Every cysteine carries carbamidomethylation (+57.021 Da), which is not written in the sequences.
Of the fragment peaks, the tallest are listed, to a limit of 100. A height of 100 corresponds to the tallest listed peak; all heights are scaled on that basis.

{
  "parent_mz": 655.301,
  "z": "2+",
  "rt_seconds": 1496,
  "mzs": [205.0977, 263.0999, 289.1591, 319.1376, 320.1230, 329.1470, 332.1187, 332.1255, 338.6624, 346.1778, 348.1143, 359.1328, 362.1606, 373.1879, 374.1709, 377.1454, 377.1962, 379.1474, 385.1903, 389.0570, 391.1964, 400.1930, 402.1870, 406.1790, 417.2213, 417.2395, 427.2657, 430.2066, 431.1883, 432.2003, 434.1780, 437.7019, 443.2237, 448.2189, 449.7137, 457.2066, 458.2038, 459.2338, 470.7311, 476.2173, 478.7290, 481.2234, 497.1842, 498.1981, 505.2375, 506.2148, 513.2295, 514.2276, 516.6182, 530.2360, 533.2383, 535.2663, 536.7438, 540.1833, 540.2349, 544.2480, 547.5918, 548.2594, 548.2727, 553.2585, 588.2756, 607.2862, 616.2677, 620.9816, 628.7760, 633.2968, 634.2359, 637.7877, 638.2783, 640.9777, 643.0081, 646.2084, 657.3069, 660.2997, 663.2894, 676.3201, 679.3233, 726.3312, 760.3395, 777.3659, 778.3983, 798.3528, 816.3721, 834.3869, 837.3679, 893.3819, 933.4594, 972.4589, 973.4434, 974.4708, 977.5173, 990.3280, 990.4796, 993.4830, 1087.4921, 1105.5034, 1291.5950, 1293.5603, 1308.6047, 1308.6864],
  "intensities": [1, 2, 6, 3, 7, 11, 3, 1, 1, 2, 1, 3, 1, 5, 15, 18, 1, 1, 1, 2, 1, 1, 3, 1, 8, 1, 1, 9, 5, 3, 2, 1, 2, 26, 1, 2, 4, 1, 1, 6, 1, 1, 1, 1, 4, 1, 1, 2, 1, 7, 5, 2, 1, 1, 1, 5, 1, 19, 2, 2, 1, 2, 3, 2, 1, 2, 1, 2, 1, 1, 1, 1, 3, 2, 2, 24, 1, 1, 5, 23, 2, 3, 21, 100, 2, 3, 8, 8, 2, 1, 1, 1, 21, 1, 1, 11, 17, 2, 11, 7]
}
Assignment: GFDGVGTQMQNR
How sure: secure
Intensity explained: 67%
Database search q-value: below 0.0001
Protein's organism: Caulobacter vibrioides
Neutral mass: 1308.587 Da
Fragment assignments: 205.10 b_2 | 289.16 y_2 | 320.12 b_3 | 329.15 internal-DGVG | 359.13 b_4-18 | 377.15 b_4 | 400.19 y_3-17 | 417.22 y_3 | 448.22 a_5 | 458.20 b_5-18 | 476.22 b_5 | 505.24 a_6 | 533.24 b_6 | 544.25 y_10-18(2+) | 548.26 y_4 | 553.26 y_10(2+) | 616.27 b_7-18 | 676.32 y_5 | 760.34 y_6-17 | 777.37 y_6 | 816.37 y_7-18 | 834.39 y_7 | 893.38 b_9 | 933.46 y_8 | 972.46 y_9-18 | 973.44 y_9-17 | 990.48 y_9 | 1087.49 y_10-18 | 1105.50 y_10

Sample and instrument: Species of origin: Caulobacter vibrioides NA1000. Experimental condition: strain: NA1000; material: whole cells. Protein cleavage by trypsin. Instrument: timsTOF Pro.